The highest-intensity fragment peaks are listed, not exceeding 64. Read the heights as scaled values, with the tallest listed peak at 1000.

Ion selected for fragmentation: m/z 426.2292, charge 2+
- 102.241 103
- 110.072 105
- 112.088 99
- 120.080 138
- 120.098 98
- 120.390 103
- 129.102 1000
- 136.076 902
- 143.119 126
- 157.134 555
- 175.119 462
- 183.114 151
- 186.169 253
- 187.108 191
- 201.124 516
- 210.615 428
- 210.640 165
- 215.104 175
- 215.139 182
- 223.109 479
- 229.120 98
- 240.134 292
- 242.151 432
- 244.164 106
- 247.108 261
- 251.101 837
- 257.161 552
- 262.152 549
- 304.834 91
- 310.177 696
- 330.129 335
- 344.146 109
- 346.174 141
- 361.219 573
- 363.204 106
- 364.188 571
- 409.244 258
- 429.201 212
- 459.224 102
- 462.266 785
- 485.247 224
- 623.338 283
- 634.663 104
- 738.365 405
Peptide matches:
1. LDN(+0.98)VVYK (prob. 98%)
Modified residues: deamidation on N3
Molecular formula: C39H62N8O13
Mass error: +0.2 ppm
Bonds covered: 5 of 6
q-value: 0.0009
Species: Bacillus subtilis
Measured neutral mass: 850.444 Da
Order taken from the database: Y6-K7
Fragment matches:
129.102 → y1-H2O
136.076 → immonium Y
310.177 → y2
201.124 → a2
738.365 → y6
330.129 → internal-DN(+0.98)V
623.338 → y5
409.244 → y3
429.201 → internal-DN(+0.98)VV
344.146 → b3
229.120 → b2

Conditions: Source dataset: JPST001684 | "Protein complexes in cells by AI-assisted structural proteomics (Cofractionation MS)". The sample analysed here came from Bacillus subtilis subsp. subtilis str. 168. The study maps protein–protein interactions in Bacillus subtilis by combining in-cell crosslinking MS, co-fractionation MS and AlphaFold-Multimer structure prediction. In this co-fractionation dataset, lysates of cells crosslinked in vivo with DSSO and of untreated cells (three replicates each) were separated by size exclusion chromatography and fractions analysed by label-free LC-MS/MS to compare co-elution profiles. Sample conditions: strain: 168. Enzymatic digestion was performed using trypsin. Mass spectrometer used: Q Exactive.